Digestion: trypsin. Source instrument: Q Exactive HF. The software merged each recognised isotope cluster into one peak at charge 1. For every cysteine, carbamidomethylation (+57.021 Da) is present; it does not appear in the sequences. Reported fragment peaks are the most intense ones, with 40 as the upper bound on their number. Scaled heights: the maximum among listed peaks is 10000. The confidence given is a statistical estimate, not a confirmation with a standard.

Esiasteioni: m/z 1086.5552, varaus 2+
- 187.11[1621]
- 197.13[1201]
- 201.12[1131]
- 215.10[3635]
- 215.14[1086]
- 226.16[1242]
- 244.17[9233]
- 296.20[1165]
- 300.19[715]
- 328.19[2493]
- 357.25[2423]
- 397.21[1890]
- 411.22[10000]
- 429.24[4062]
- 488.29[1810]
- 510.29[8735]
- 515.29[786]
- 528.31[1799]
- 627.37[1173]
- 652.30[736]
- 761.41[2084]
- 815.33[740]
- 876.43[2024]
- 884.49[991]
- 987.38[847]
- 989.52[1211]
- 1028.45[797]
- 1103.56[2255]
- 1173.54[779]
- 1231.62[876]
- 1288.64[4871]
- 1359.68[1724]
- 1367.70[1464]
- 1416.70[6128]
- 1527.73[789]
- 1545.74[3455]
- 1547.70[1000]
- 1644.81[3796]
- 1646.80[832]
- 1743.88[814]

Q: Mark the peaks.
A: 244.17 y2 +PK, 357.25 y3 +L, 488.29 y4 +M, 761.41 y6 +CI, 876.43 y7 +D, 989.52 y8 +L, 1103.56 y9 +N, 1231.62 y10 +Q, 1288.64 y11 +G, 1359.68 y12 +A, 1416.70 y13 +G, 1545.74 y14 +E, 1644.81 y15 +V, 1743.88 y16 +V, 215.10 b2 +DV, 328.19 b3 +I, 429.24 b4 +T, 528.31 b5 +V, 627.37 b6 +V, 226.16 y2-H2O, 1527.73 y14-H2O, 411.22 b4-H2O, 510.29 b5-H2O, 187.11 a2, 300.19 a3, 197.13 int(IT-H2O), 201.12 int(TV), 215.14 int(IT)

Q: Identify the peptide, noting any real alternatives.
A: DVITVVEGAGQNLDCIMLPK
Est. probability: 0.99

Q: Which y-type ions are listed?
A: y2, y3, y4, y6, y7, y8, y9, y10, y11, y12, y13, y14, y15 and y16.

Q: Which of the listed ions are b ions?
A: b2, b3, b4, b5 and b6.